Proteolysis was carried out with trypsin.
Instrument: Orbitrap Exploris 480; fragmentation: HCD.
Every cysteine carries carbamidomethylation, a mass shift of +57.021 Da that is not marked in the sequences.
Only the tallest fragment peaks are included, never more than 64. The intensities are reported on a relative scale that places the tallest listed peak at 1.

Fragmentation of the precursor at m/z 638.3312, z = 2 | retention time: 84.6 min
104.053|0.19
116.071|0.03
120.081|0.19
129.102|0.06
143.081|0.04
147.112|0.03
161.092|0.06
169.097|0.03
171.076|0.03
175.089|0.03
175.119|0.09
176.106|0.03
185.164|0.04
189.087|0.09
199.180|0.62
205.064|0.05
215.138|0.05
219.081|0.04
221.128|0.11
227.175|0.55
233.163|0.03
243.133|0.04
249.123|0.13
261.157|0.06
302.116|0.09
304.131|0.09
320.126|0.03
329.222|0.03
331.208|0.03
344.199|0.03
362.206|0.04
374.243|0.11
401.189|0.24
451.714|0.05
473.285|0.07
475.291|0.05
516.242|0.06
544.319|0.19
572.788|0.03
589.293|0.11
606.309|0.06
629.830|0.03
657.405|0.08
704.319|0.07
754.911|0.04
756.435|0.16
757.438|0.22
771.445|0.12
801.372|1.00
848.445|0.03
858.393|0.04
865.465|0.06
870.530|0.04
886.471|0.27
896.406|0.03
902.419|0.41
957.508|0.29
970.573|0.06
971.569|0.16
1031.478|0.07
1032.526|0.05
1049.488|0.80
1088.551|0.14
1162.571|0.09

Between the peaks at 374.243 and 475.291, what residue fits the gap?
The residue matching the gap of 101.048 is threonine (T), residue mass 101.048.

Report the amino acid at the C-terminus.
It is arginine (R).

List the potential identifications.
ILFTPDEEVGR - 0.98

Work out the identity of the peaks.
| m/z | ion |
|---|---|
| 120.081 | imm. F |
| 175.119 | y1 |
| 199.180 | a2 |
| 221.128 | int FT-CO |
| 227.175 | b2 |
| 233.163 | int LF-CO |
| 249.123 | int FT |
| 261.157 | int LF |
| 331.208 | y3 |
| 344.199 | int LFT-H2O |
| 362.206 | int LFT |
| 374.243 | b3 |
| 401.189 | y7++ |
| 451.714 | y8++ |
| 475.291 | b4 |
| 516.242 | y9-H2O++ |
| 572.788 | y10-H2O++ |
| 589.293 | y5 |
| 704.319 | y6 |
| 801.372 | y7 |
| 902.419 | y8 |
| 1031.478 | y9-H2O |
| 1049.488 | y9 |
| 1162.571 | y10 |
Probably mixed in: STMADNLANALR, 2+, precursor 638.82. Ions: b2 189.087, b3 320.126, y4 473.285, y5 544.319, y6 657.405, y7 771.445, y8 886.471, y9 957.508, y10 1088.551